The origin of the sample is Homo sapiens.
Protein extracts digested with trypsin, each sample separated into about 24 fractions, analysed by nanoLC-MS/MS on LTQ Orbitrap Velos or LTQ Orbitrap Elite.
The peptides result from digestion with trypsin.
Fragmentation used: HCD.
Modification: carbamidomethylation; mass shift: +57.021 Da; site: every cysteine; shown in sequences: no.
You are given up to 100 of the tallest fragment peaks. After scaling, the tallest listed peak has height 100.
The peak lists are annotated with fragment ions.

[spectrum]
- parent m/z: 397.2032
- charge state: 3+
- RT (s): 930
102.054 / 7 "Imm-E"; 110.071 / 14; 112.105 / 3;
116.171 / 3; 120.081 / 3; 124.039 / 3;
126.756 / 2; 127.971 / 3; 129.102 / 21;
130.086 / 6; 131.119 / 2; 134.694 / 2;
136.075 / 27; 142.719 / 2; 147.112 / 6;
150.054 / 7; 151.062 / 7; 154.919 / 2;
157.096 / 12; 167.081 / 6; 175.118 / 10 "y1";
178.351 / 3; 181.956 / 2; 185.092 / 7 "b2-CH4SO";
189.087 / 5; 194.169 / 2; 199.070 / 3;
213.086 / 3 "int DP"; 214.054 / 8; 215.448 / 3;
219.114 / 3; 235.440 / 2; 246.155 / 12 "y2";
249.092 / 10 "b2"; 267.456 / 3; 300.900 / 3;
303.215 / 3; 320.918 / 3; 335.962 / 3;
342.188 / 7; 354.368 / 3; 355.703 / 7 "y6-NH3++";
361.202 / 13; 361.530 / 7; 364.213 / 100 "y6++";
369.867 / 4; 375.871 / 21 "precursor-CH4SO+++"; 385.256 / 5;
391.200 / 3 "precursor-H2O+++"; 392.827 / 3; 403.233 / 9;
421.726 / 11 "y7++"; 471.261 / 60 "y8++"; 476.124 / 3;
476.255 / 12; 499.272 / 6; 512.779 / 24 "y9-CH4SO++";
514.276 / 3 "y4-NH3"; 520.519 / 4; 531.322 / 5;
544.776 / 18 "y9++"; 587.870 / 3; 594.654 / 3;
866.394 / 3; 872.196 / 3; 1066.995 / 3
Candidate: TM(ox)VDPVREAR - 99%
Calculated mass: 1188.5921 Da | Error: -3.6 ppm | Cleavages seen: 6 of 9 | Protein's organism: Homo sapiens | Precursor neutral mass: 1188.588 Da | Residues whose order the peaks leave open: P5-E8